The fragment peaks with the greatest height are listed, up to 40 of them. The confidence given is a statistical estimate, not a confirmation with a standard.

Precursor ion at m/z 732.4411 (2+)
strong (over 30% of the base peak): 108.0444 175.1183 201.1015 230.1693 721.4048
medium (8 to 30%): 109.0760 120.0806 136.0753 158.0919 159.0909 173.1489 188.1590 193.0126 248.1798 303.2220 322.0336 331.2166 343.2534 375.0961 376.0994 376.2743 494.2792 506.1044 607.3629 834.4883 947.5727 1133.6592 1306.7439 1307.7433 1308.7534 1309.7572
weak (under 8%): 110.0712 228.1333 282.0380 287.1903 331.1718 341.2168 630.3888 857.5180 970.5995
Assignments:
y1+ +R 175.12
y5+ 630.39
y7+ +NI 857.52
y8+ +L 970.60
y9+ +Y 1133.66
b1+ +[TMT6plex]-T 331.22
b2+ +Y 494.28
b3+ +L 607.36
b4+ +N 721.40
b5+ +I 834.49
b6+ +I 947.57
y1-NH3+ 158.09
a1+ 303.22
internal-LNI 341.22
Y immonium 136.08
whole tag 230.17
Assignment: [TMT6plex]-TYLNIILQTR
How sure: 0.99
Calculated monoisotopic mass: 1462.8711 Da | Bonds covered: 7 of 9 | Protein match: Serine/threonine-protein phosphatase 1 regulatory subunit 10 (Ppp1r10, Q80W00) | Protein positions: 49-58 | Protein's organism: Mus musculus | Neutral mass: 1462.868 Da | Order not shown by the fragments: L7-T9

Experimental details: The biological source of the sample is Mus musculus. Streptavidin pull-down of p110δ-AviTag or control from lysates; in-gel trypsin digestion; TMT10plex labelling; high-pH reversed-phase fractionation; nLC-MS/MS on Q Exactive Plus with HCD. Sample details: material: CD4+ T cell blasts; extract: streptavidin affinity purification; mixed: p110δ-AviTag vs control pull-down, unstimulated vs TCR-stimulated. Digestion of the proteins employed trypsin. Run on Q Exactive Plus, fragmented with HCD.